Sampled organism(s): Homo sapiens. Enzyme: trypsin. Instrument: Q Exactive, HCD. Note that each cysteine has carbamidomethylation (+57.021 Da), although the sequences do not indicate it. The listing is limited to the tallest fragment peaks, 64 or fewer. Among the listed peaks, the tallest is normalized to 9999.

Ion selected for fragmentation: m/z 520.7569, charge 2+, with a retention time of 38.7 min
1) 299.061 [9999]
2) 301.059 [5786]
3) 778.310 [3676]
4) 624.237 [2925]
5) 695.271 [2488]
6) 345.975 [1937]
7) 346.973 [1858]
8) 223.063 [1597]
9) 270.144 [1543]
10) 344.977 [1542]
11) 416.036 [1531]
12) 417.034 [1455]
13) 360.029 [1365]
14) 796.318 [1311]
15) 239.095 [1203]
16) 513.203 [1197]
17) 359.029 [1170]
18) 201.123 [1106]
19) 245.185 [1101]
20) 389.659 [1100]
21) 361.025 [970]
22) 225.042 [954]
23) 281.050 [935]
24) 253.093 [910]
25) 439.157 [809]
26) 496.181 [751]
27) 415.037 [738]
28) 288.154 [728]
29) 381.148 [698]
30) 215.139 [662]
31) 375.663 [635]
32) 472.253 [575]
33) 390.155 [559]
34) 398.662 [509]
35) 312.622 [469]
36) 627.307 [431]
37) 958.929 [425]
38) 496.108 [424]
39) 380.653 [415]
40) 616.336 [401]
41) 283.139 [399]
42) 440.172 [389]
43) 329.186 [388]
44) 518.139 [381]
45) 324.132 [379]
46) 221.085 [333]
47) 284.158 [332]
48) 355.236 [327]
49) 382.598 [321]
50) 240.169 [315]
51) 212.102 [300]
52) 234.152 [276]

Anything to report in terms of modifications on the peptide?
No, none.

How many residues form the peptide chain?
Number of residues: 10.

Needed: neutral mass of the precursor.
Computed: 1039.499 Da. Method: (m/z − 1.00728) × 2.

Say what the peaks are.
| m/z | ion |
|---|---|
| 778.310 | b8-H2O |
| 624.237 | b6 |
| 695.271 | b7 |
| 796.318 | b8 |
| 245.185 | y2 |
| 389.659 | b8-H2O 2+ |
| 253.093 | b2 |
| 439.157 | b4 |
| 496.181 | b5 |
| 390.155 | b8-NH3 2+ |
| 398.662 | b8 2+ |
| 312.622 | b6 2+ |
| 324.132 | b3 |

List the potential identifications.
HDADGQATLL [near certain, 99%]

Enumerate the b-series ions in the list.
b2, b3, b4, b5, b6, b7 and b8.

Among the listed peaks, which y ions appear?
y2.

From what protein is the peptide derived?
26S proteasome non-ATPase regulatory subunit 3 (PSMD3, O43242), residues 242 to 251.

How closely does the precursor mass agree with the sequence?
The calculated value is m/z 520.7540, and the resulting error is +5.6 ppm.